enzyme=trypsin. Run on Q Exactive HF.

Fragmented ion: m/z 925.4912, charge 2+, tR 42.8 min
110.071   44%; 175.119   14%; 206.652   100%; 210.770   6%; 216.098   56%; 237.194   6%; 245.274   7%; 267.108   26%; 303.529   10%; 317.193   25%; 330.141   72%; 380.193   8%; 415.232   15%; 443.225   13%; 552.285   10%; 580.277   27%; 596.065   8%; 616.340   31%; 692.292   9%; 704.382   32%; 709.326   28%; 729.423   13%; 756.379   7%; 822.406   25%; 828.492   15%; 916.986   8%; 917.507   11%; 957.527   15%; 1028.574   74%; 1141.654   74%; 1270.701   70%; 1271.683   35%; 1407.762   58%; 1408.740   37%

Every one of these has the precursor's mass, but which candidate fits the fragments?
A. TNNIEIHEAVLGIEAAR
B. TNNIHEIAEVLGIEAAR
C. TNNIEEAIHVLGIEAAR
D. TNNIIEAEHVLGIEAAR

TNNIHEIAEVLGIEAAR, labeled B.

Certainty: 99%
Identified fragments:
imm(H): 110.071
y1: 175.119
b2: 216.098
internal-HE: 267.108
y3: 317.193
b3: 330.141
internal-IHE: 380.193
a4: 415.232
b4: 443.225
a5: 552.285
b5: 580.277
y6: 616.340
b6-NH3: 692.292
y13 2+: 704.382
b6: 709.326
y7: 729.423
b7: 822.406
y8: 828.492
p-NH3 2+: 916.986
y9: 957.527
y10: 1028.574
y11: 1141.654
y12: 1270.701
y13: 1407.762